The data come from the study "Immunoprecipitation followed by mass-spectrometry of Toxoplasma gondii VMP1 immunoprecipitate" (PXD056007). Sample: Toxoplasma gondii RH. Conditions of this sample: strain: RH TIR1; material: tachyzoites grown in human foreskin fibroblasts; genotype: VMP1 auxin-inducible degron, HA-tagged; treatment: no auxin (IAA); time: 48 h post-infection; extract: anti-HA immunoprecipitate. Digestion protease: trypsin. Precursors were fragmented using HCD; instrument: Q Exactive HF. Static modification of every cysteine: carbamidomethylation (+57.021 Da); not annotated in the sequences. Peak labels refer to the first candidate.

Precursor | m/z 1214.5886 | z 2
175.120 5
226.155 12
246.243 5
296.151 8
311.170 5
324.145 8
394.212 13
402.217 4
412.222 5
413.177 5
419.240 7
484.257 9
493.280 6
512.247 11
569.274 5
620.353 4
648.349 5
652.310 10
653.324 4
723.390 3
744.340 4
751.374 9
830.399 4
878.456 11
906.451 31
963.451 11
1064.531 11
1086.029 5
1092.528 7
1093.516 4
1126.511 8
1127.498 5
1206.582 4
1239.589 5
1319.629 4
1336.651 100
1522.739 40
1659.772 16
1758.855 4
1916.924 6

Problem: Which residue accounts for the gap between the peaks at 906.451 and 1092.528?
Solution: That is a gap of 186.077, so it matches tryptophan (W) (residue mass 186.079).

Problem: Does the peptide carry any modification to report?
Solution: Yes, the peptide has cyclisation to pyroglutamate on the N-terminus.

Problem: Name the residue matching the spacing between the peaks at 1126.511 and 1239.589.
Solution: The two peaks differ by 113.078; this matches leucine or isoleucine (L/I), residue mass 113.084.

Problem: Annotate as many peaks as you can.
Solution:
- y1, 175.12
- y3, 419.24
- y8, 963.45
- y9, 1126.51
- y10, 1239.59
- y11, 1336.65
- y13, 1659.77
- y13(2+), 830.40
- y14, 1758.86
- y16, 1916.92
- b4, 413.18
- b5, 512.25
- b6, 569.27
- b9, 906.45
- b10, 1092.53
- b14, 1522.74
- y3-NH3, 402.22
- y11-NH3, 1319.63
- b7-H2O, 652.31
- b8-H2O, 751.37
- a5, 484.26
- a9, 878.46
- a10, 1064.53
- internal-HW-CO, 296.15
- internal-PGVG, 311.17
- internal-HW, 324.15
- internal-PGVGT, 412.22

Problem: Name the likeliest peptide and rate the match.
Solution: [Gln->pyro-Glu]-QFPGVGTVHWPIYGQNMNPFR
Confidence: almost certain

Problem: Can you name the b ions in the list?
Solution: b4, b5, b6, b9, b10 and b14.

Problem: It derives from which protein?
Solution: Putative transmembrane protein (BN1205_051880, B9QH52), residues 236 to 256.

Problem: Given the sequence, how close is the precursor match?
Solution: The m/z should be 1214.5864 in theory, so the error is +1.8 ppm.

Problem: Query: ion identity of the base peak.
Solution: Ion: y11. m/z: 1336.651. Corresponds to the last 11 residues (PIYGQNMNPFR), charge 1+.